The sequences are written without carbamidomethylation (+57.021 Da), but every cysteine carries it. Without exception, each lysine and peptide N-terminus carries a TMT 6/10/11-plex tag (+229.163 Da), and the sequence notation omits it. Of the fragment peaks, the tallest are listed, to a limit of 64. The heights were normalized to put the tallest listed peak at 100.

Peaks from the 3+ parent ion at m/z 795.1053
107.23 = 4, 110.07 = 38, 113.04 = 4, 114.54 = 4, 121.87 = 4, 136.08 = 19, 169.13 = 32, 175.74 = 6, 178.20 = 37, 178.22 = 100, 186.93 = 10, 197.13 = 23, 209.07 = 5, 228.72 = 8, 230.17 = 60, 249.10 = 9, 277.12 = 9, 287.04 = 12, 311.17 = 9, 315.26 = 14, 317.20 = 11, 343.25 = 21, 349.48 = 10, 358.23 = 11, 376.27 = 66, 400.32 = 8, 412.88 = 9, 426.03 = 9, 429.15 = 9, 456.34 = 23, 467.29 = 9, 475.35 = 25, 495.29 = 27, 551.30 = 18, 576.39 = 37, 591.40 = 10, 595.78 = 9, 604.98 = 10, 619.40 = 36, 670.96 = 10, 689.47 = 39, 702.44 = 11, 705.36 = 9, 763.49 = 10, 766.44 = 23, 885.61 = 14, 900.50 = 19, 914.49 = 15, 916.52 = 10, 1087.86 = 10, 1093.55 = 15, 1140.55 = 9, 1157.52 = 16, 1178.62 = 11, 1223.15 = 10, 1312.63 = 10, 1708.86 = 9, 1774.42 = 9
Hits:
1. ILYM(ox)M(ox)DEINNPVLTVK (very high, 99%)
Elemental formula: C101[13C]8H181N21[15N]2O31S2
Bond coverage: 10 of 15
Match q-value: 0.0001
Explained peaks: y1 (376.27), intact tag (230.17), y4 (689.47), y3 (576.39), b3 (619.40), y2 (475.35), b2 (456.34), b4 (766.44), b1 (343.25), Y immonium (136.08), b7 (1157.52), b7-CH4SO (1093.55), y6 (885.61), a1 (315.26), b4-CH4SO (702.44), a3 (591.40), internal NPV (311.17)

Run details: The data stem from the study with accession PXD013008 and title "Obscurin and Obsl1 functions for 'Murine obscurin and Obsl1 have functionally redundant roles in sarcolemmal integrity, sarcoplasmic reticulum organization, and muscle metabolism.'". The sample was obtained from Mus musculus. The sample: run type: fraction series; material: tibialis anterior muscle. Protease: trypsin. Instrument used: LTQ Orbitrap Elite. Fragmentation used: HCD.